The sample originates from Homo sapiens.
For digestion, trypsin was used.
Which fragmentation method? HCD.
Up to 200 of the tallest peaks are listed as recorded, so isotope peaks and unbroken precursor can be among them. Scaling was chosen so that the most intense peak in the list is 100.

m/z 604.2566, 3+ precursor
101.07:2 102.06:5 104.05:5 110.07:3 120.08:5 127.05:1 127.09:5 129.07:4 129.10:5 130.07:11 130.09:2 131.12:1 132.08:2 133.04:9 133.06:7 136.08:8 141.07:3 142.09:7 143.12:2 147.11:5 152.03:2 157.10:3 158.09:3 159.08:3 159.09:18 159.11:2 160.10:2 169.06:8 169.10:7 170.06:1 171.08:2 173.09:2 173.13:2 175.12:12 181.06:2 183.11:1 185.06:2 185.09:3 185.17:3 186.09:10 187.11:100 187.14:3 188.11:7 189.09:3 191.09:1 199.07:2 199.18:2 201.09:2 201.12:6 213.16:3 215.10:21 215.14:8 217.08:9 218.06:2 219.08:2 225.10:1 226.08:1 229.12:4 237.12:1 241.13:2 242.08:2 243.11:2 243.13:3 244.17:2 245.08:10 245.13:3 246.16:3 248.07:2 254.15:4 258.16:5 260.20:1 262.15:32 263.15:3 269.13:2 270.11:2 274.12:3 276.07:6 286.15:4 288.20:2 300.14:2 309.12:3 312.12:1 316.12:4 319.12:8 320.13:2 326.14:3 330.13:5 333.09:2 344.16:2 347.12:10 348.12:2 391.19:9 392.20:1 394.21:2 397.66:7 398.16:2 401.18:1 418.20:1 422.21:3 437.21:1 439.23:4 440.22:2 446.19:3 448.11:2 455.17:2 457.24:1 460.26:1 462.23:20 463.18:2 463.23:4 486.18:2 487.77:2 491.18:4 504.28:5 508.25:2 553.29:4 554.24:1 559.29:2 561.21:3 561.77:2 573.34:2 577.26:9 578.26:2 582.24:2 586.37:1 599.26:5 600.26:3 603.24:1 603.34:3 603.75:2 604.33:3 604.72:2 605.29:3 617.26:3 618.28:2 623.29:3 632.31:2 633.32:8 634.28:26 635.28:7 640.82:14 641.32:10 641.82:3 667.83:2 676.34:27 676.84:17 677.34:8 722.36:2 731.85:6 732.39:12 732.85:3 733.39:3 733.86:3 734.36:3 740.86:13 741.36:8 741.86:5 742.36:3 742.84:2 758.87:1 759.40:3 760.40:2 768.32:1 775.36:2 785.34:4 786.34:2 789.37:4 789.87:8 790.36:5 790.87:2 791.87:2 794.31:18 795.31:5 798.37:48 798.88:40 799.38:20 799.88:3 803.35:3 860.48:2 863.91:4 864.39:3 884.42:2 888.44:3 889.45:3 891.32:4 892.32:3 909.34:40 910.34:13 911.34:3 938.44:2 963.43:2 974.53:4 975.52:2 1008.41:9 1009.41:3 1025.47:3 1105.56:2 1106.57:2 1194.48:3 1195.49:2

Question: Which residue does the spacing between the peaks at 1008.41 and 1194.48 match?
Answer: Here the gap is 186.07, a match for tryptophan (W) with its residue mass of 186.08.

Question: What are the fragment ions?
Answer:
* 175.12 = y1 +R
* 262.15 = y2 +S
* 391.19 = y3 +E
* 462.23 = y4 +A
* 577.26 = y5 +D
* 634.28 = y6 +G
* 794.31 = y7 +C[Carbamidomethyl]
* 397.66 = y7(2+)
* 909.34 = y8 +D
* 455.17 = y8(2+)
* 1008.41 = y9 +V
* 1194.48 = y10 +W
* 186.09 = b2 +GQ
* 243.11 = b3 +G
* 344.16 = b4 +T
* 457.24 = b5 +I
* 803.35 = b7 +C[Carbamidomethyl]W
* 245.13 = y2-NH3
* 891.32 = y8-H2O
* 169.06 = b2-NH3
* 225.10 = b3-H2O
* 226.08 = b3-NH3
* 326.14 = b4-H2O
* 439.23 = b5-H2O
* 440.22 = b5-NH3
* 599.26 = b6-H2O
* 785.34 = b7-H2O
* 884.42 = b8-H2O
* 158.09 = a2
* 775.36 = a7
* 316.12 = internal DAE
* 333.09 = internal DC[Carbamidomethyl]G
* 401.18 = internal WVD
* 446.19 = internal C[Carbamidomethyl]WV
* 448.11 = internal DC[Carbamidomethyl]GD
* 561.21 = internal C[Carbamidomethyl]WVD
* 101.07 = immonium Q
* 102.06 = immonium E
* 133.04 = immonium C(cam)
* 159.09 = immonium W
* 160.10 = immonium W+i
* 263.15 = y2+i
* 392.20 = y3+i
* 398.16 = y7(2+)+i
* 463.23 = y4+i
* 578.26 = y5+i
* 600.26 = b6-H2O+i
* 635.28 = y6+i
* 786.34 = b7-H2O+i
* 795.31 = y7+i
* 892.32 = y8-H2O+i
* 910.34 = y8+i
* 911.34 = y8+2i
* 1009.41 = y9+i
* 1195.49 = y10+i

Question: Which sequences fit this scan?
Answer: GQGTIC[Carbamidomethyl]WVDC[Carbamidomethyl]GDAESR
How sure: high

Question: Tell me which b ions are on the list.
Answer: b2, b3, b4, b5 and b7.

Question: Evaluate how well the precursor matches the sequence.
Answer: That is an error of +3.8 ppm, since the calculated m/z is 604.2543.

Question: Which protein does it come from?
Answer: Protein disulfide-isomerase A5 (PDIA5, Q14554), residues 76 to 91.